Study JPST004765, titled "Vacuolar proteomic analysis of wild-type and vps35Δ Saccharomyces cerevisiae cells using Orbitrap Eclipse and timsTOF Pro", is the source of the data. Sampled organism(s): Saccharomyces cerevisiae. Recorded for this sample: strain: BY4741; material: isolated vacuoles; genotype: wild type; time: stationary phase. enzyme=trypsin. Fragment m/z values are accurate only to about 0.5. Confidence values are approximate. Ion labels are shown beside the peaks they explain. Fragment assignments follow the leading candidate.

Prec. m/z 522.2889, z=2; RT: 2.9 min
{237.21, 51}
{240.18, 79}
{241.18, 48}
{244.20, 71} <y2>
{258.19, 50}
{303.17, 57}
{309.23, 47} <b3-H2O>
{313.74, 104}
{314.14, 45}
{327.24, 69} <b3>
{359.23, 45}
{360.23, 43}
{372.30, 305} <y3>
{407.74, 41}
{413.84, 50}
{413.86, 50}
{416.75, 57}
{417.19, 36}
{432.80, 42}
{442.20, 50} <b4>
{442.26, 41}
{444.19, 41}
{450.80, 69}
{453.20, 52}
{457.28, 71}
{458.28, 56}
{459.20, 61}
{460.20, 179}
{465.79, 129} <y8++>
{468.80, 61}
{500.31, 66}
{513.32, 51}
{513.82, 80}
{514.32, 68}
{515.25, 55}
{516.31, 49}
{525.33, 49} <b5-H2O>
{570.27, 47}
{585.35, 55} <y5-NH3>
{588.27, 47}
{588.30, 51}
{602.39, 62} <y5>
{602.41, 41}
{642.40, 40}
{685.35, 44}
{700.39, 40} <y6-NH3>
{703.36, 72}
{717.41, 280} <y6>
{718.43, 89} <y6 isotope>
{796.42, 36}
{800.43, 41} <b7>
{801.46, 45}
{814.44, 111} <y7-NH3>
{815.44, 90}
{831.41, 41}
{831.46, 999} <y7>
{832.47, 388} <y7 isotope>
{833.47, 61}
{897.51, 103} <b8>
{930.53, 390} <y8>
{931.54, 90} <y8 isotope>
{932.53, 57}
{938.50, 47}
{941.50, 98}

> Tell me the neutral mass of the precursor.
1042.563 Da = 2 × (m/z − 1.00728).

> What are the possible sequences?
IVNDTEKPK
Probability: 99%
Also possible: -

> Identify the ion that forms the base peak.
m/z 831.46 represents y7, namely the last 7 residues (NDTEKPK), charge 1+.

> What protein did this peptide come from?
Heat shock protein 42 (HSP42, Q12329), residues 340 to 348.

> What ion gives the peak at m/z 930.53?
m/z 930.53 is labelled y8, which refers to the last 8 residues (VNDTEKPK), charge 1+.